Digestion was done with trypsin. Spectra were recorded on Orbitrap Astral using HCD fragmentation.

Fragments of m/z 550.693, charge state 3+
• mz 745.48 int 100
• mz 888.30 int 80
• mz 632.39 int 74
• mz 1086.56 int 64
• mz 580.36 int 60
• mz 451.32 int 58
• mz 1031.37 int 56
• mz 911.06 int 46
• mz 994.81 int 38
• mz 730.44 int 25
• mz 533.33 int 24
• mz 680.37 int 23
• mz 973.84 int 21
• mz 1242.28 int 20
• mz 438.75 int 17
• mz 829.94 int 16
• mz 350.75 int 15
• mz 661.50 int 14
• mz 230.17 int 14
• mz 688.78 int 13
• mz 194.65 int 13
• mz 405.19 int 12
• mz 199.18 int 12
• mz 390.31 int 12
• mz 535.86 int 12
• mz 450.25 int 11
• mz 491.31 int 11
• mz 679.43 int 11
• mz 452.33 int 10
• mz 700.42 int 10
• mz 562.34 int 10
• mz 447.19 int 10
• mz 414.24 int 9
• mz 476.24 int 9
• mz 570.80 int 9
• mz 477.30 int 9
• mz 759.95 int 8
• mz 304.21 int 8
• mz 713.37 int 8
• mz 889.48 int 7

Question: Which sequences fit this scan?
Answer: [+304.2071]-LDVLLLVEK[+304.2071] 0.99

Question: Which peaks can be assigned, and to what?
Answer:
- 451.32: y1
- 533.33: b2
- 562.34: y2-H2O
- 580.36: y2
- 632.39: b3
- 679.43: y3
- 745.48: b4

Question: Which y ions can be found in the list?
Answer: y1, y2 and y3.

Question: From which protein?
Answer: Arf-GAP with Rho-GAP domain, ANK repeat and PH domain-containing protein 2 (ARAP2, Q8WZ64), residues 1078 to 1086.